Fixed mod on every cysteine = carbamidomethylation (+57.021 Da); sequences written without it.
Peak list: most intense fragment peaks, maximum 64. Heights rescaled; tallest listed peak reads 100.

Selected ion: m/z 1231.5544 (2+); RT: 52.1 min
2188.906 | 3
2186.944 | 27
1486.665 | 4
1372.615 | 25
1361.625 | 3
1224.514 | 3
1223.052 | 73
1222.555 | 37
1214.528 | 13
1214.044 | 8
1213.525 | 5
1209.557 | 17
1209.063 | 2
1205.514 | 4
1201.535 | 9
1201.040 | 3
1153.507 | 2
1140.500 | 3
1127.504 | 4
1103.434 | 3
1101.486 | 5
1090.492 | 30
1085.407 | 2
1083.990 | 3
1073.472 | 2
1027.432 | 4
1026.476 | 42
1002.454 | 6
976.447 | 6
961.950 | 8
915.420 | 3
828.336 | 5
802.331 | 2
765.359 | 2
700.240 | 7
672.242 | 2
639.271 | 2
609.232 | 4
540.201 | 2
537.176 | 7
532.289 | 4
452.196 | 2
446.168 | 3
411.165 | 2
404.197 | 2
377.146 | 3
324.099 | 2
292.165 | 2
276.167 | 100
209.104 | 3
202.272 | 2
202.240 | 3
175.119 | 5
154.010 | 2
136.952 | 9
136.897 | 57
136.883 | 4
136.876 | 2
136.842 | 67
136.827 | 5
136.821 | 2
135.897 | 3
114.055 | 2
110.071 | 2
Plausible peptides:
1. HASDEVYLGERDNPNWTSDTR | 0.99
Chemical formula: C103H152N32O39; Error: +2.0 ppm; Matched intensity: 58%; Cleavages seen: 14 of 20; Order taken from the database: H1-A2, G9-E10, P14-N15, W16-D19
Fragment annotation:
110.071: H immonium
175.119: y1
209.104: b2
276.167: y2
411.165: b4
540.201: b5
639.271: b6
765.359: y6
802.331: b7
915.420: b8
961.950: y16²⁺
976.447: y8
1026.476: y17²⁺
1073.472: y9-NH3
1083.990: y18²⁺
1090.492: y9
1101.486: b10
1127.504: y19²⁺
1205.514: y10
1222.555: precursor-H2O²⁺
1223.052: precursor-NH3²⁺
1361.625: y11
1372.615: b12
1486.665: b13
2186.944: b19

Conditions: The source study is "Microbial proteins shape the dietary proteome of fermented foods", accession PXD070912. Metaproteomic survey of 17 fermented foods, each analysed in triplicate, to measure how much microbial protein contributes to the food proteome. This subset holds three tempeh runs. Conditions of this sample: material: tempeh; extract: SDS lysate, S-Trap tryptic peptides. Proteins were proteolysed with trypsin. Precursors were fragmented using HCD; instrument: Orbitrap Exploris 480.